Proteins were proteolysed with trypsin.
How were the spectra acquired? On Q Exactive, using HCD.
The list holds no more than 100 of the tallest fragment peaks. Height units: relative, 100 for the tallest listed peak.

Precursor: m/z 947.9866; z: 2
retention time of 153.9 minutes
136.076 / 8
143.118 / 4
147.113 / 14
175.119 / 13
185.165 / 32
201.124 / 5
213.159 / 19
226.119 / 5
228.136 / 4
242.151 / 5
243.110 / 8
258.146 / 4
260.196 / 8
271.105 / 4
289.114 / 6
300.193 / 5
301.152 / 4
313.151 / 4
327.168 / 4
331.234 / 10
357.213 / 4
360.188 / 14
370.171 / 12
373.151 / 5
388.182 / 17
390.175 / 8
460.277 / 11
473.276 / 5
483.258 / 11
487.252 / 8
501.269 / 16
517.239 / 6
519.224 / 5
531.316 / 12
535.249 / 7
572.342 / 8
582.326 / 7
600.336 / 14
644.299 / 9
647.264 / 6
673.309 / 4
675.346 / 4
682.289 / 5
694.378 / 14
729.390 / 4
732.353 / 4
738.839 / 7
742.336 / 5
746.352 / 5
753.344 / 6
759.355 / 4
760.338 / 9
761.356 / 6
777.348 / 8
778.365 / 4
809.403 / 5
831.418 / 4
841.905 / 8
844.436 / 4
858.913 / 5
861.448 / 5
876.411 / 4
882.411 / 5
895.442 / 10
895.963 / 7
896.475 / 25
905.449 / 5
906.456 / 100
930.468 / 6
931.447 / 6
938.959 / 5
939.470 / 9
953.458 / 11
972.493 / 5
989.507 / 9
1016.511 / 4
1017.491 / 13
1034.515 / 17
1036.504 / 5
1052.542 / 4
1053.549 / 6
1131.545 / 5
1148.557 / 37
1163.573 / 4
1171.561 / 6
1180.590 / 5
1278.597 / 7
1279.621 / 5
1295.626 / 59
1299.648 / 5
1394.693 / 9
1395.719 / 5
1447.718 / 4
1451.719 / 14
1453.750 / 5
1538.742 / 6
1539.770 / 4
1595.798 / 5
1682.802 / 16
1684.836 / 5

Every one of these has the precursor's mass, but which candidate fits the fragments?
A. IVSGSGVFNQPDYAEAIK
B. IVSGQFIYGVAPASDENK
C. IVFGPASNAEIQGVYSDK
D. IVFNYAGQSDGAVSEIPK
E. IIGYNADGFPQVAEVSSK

Answer: A (IVSGSGVFNQPDYAEAIK).

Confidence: good
Interpreted peaks: 136.076 [Imm-Y], 147.113 [y1], 185.165 [a2], 213.159 [b2], 226.119 [int. QP], 243.110 [int. NQ], 260.196 [y2], 289.114 [int. SGSG], 300.193 [b3], 301.152 [int. GSGV], 331.234 [y3], 357.213 [b4], 390.175 [int. FNQ], 460.277 [y4], 483.258 [b6-H2O], 501.269 [b6], 531.316 [y5], 572.342 [a7], 582.326 [b7-H2O], 600.336 [b7], 647.264 [int. PDYAEA], 694.378 [y6], 729.390 [b8-H2O], 761.356 [y14-NH3²⁺], 809.403 [y7], 841.905 [y16²⁺], 861.448 [b9], 906.456 [y8], 939.470 [precursor-NH3²⁺], 989.507 [b10], 1016.511 [y9-H2O], 1017.491 [y9-NH3], 1034.515 [y9], 1148.557 [y10], 1278.597 [y11-NH3], 1295.626 [y11], 1394.693 [y12], 1451.719 [y13], 1538.742 [y14], 1682.802 [y16]